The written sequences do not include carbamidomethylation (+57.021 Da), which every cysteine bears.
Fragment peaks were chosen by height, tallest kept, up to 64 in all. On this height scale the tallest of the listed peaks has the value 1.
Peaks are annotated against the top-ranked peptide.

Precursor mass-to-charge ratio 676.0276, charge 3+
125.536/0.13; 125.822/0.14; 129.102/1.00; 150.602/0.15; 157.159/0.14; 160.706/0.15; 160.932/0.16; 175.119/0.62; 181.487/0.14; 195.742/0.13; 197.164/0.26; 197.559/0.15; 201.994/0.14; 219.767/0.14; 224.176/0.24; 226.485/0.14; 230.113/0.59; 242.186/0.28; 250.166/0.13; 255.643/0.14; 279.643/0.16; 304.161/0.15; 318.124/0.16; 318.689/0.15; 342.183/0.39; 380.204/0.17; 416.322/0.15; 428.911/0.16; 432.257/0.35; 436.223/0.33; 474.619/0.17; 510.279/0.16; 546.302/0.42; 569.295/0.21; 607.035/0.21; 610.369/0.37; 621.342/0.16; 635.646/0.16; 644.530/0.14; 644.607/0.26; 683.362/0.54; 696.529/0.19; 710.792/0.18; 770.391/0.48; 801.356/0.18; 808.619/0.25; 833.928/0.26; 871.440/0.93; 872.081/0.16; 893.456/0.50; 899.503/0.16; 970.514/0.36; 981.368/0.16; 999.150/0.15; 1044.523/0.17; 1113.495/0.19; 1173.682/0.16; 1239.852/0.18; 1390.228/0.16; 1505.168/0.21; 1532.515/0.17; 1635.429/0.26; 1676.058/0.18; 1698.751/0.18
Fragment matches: 175.119 [y1], 304.161 [y2], 432.257 [y3], 546.302 [y4], 683.362 [y5], 342.183 [y5^2], 770.391 [y6], 871.440 [y7], 436.223 [y7^2], 970.514 [y8], 242.186 [b2], 224.176 [b2-H2O], 380.204 [int HNK]
Likeliest peptide: KLTQIQESQVTSHNKER (very strong)
Modified residues: none
Elemental formula: C84H144N28O30
Error: +0.3 ppm
Source protein: RNA polymerase-associated protein RTF1 homolog (RTF1, Q92541)
Organism: Homo sapiens
Stretches of unproven order: K1-L2, T3-Q9

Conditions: The sample originates from Homo sapiens. Sample details: clinical group: histologically normal; time: fetal; material: ovary; extract: basic reversed-phase peptide fractionation; method: basic reversed-phase fractionation, LTQ Orbitrap Elite; fraction: 15. Protease used: trypsin. Fragmentation used: HCD.